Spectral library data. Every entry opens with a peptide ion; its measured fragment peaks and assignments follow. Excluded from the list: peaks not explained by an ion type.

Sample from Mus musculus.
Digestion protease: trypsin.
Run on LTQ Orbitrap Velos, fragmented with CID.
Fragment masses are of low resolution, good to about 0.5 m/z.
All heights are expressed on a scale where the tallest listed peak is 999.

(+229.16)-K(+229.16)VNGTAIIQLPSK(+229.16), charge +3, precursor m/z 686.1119
mz[376.27]=31(y1) mz[463.40]=27(y2) mz[515.49]=137(b6++)
mz[560.31]=588(y3) mz[561.29]=214(y3 iso1) mz[572.15]=348(b7++)
mz[628.37]=175(b8++) mz[628.98]=230(y10++) mz[673.39]=92(y4)
mz[674.42]=52(y4 iso1) mz[692.37]=178(b9++) mz[749.32]=999(b10++)
mz[784.46]=23(y5-NH3) mz[801.48]=90(y5) mz[802.55]=40(y5 iso1)
mz[914.59]=53(y6) mz[915.73]=23(y6 iso1) mz[1027.67]=12(y7)
mz[1029.62]=14(b6) mz[1142.71]=21(b7) mz[1143.75]=15(b7 iso1)
Certainty: 0.99

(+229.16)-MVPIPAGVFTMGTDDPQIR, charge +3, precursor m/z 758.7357
mz[460.28]=93(b2) mz[513.33]=656(y4) mz[514.33]=206(y4 iso1)
mz[558.51]=75(y10-H2O++) mz[571.63]=416(b9++) mz[621.90]=428(b10++)
mz[628.34]=275(y5) mz[629.41]=118(y5 iso1) mz[641.11]=96(y11++)
mz[670.44]=679(b4) mz[671.45]=254(b4 iso1) mz[678.37]=641(b11-H2O++)
mz[687.66]=135(b11++) mz[715.88]=180(b12++) mz[743.39]=306(y6)
mz[744.33]=178(y6 iso1) mz[766.67]=197(b13++) mz[824.09]=125(b14++)
mz[838.45]=70(b6) mz[844.41]=298(y7) mz[845.41]=200(y7 iso1)
mz[872.73]=424(b15-H2O++) mz[881.36]=72(b15++) mz[895.48]=152(b7)
mz[896.50]=97(b7 iso1) mz[901.39]=786(y8) mz[902.39]=517(y8 iso1)
mz[994.59]=489(b8) mz[995.57]=301(b8 iso1) mz[1014.45]=171(y9-H2O)
mz[1015.43]=115(y9-H2O iso1) mz[1032.45]=168(y9) mz[1033.45]=97(y9 iso1)
mz[1050.87]=999(b18++) mz[1115.47]=114(y10-H2O) mz[1116.48]=97(y10-H2O iso1)
mz[1133.45]=88(y10) mz[1141.59]=114(b9) mz[1142.63]=95(b9 iso1)
mz[1263.52]=70(y11-NH3)
Certainty: 0.99